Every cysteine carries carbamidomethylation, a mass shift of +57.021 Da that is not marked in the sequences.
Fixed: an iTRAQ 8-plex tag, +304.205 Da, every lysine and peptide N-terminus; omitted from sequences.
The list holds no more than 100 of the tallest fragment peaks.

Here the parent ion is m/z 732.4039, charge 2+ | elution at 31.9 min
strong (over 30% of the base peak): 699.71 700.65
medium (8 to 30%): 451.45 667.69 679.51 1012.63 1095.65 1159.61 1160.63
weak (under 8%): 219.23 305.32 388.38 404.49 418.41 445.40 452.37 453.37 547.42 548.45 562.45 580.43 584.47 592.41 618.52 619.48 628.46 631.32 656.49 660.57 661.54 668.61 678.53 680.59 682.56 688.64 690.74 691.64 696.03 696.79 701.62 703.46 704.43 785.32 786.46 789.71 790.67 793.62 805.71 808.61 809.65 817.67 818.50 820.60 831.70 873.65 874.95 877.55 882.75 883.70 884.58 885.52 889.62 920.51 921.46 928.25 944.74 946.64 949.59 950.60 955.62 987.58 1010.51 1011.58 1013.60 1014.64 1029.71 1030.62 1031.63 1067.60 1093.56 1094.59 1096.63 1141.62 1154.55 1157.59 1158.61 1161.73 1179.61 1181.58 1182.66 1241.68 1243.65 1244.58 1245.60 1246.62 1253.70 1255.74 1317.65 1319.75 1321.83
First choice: M[Oxidation]GFEVEK
P(correct): 90%
Formula: C51[13C]14H106N14[15N]2O19S
Cleavages seen: 6 of 6
Observed mass: 1462.793 Da
Fragment assignments: 451.45 = y1, 580.43 = y2, 679.51 = y3, 808.61 = y4, 955.62 = y5, 1012.63 = y6, 452.37 = b1, 656.49 = b3, 785.32 = b4, 884.58 = b5, 1013.60 = b6, 562.45 = y2-H2O, 661.54 = y3-H2O, 453.37 = b1 13C, 680.59 = y3 13C, 786.46 = b4 13C, 809.65 = y4 13C, 885.52 = b5 13C, 1014.64 = b6 13C

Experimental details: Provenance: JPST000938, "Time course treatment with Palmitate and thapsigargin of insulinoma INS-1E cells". Species sampled: Rattus rattus. Protein cleavage by trypsin. Spectra were acquired by CID fragmentation; the instrument was LTQ Orbitrap Velos. The fragment scans are low resolution (about ±0.5 m/z).